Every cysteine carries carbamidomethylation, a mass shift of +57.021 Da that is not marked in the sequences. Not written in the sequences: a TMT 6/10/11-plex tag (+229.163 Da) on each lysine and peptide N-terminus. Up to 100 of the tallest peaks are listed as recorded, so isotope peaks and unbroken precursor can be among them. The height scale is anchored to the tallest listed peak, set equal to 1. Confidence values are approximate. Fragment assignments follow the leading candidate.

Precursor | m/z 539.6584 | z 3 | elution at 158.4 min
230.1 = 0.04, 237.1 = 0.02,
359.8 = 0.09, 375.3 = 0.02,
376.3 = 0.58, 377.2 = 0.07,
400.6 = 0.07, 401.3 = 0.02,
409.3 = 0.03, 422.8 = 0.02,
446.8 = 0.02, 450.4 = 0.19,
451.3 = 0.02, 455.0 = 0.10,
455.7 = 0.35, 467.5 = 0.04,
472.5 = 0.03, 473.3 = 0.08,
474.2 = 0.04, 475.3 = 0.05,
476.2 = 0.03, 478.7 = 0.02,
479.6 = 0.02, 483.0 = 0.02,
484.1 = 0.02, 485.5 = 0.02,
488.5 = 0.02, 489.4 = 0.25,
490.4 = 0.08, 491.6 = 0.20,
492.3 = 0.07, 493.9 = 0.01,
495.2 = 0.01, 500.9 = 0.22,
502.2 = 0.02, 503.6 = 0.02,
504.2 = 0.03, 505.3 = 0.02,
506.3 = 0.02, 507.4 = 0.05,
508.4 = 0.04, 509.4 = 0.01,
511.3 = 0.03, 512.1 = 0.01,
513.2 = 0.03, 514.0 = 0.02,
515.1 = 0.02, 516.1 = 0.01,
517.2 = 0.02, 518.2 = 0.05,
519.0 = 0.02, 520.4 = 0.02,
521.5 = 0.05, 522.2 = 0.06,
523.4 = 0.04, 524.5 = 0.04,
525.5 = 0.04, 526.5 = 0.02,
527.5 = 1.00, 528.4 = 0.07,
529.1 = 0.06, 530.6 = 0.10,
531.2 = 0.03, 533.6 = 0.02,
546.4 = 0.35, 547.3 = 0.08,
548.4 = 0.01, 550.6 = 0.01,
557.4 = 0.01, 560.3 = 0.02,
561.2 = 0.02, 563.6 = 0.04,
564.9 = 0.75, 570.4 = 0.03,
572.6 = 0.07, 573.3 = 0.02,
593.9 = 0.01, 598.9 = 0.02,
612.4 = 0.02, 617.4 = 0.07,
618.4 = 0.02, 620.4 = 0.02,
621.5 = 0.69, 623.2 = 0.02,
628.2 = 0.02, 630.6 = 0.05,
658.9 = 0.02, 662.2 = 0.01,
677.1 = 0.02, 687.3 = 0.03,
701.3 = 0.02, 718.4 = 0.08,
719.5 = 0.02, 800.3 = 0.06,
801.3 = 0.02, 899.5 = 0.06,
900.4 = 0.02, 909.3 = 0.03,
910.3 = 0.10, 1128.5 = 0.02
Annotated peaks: y1 376.3; y2 489.4; y3 546.4; y4 617.4; y5 718.4; y5++ 359.8; y6++ 409.3; b3 573.3; b4 701.3; b5 800.3; b6 899.5; b6++ 450.4; b7++ 500.9; b9++ 564.9; b10++ 621.5; b8-H2O++ 527.5; y1 iso1 377.2; y2 iso1 490.4; y3 iso1 547.3; y4 iso1 618.4; y5 iso1 719.5; b5 iso1 801.3; b6 iso1 900.4
Candidates:
1) DIDQVVTAGLK (99%)
Modified residues: only the fixed ones
Chemical formula: C66[13C]8H127N15[15N]2O22
Mass error: -1.0 ppm
Intensity explained: 62%
Bonds covered: 8 of 10
Protein: Glutathione hydrolase 1 proenzyme (Ggt1, Q60928)
Protein positions: 517-527
Observed mass: 1615.953 Da

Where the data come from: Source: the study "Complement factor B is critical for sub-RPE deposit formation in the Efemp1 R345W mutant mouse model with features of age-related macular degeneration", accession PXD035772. The sample was taken from Mus musculus. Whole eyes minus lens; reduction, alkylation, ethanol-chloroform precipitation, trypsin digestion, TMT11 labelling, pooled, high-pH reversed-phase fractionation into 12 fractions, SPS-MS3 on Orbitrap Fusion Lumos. The enzyme used for digestion was trypsin. The spectra come from Orbitrap Fusion Lumos, and fragmentation was by CID. Low-resolution MS/MS; allow 0.5 m/z on fragment masses.